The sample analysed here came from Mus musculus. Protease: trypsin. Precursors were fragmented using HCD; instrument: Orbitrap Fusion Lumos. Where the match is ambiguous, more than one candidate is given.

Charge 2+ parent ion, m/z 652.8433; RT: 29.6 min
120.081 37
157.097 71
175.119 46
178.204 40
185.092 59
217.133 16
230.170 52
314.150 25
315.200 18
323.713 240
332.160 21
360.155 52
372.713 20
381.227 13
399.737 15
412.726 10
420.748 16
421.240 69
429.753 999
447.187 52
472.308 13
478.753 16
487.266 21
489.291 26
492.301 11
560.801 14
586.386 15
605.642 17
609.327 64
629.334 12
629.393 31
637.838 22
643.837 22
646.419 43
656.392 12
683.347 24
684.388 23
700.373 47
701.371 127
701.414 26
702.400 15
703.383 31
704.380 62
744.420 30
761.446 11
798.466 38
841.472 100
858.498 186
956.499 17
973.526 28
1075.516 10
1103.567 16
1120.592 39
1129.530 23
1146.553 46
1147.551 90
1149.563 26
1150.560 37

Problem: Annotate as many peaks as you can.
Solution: 175.12 (y1); 646.42 (y3); 761.45 (y4); 381.23 (y4²⁺); 858.50 (y5); 429.75 (y5²⁺); 973.53 (y6); 487.27 (y6²⁺); 1120.59 (y7); 560.80 (y7²⁺); 609.33 (y8²⁺); 185.09 (b2); 332.16 (b3); 447.19 (b4); 629.39 (y3-NH3); 744.42 (y4-NH3); 372.71 (y4-NH3²⁺); 841.47 (y5-NH3); 420.75 (y5-H2O²⁺); 421.24 (y5-NH3²⁺); 956.50 (y6-NH3); 478.75 (y6-NH3²⁺); 1103.57 (y7-NH3); 314.15 (b3-H2O); 157.10 (a2); 643.84 (prec-H2O²⁺); 360.16 (int(PFD)); 472.31 (int(NK[TMT6plex])); 684.39 (int(PDNK[TMT6plex])); 120.08 (immonium F); 230.17 (intact tag)

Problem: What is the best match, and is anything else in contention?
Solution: SPFDPDNK[TMT6plex]R
Confidence: 0.99

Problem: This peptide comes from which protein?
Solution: Sarcosine dehydrogenase, mitochondrial (Sardh, Q99LB7), residues 906 to 914.

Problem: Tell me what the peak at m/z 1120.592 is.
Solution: The peak at m/z 1120.592 is assigned to y7, which represents the last 7 residues (FDPDNKR), charge 1+.